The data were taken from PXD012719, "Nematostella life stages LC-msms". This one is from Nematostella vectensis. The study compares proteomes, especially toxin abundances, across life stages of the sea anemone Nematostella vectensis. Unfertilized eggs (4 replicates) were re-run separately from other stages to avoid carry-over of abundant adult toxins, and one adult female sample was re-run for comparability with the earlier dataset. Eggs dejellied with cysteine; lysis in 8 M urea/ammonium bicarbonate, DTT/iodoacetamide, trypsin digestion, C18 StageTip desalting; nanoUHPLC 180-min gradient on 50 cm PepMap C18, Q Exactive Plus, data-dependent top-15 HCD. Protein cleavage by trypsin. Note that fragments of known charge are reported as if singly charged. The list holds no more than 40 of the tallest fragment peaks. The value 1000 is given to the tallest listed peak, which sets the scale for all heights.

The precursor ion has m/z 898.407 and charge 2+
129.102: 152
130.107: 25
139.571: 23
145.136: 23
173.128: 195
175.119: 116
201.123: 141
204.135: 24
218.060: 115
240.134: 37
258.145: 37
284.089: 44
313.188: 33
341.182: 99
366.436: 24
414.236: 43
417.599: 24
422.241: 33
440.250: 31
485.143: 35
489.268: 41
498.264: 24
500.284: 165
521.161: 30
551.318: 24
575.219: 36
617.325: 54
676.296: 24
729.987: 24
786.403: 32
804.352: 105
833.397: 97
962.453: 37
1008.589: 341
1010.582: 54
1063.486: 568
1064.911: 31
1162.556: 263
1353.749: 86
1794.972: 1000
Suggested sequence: GC[+57.0215]STDLVTETDQNVEK (confidence 99%)
Mods: carbamidomethylation on C2 | Calculated mass: 1794.7942 Da | Intensity explained: 33% | Bonds covered: 8 of 15 | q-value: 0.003 | Source protein: Inositol-1-monophosphatase (NEMVEDRAFT_v1g166138, A7S400) | Taxon: Nematostella vectensis | Observed mass: 1794.799 Da
Peak identities:
129.102	y1-H2O
130.107	y1-H2O isotope
218.060	b2
258.145	y2-H2O
489.268	y4
521.161	b5
617.325	y5
833.397	y7
962.453	y8
1063.486	y9
1162.556	y10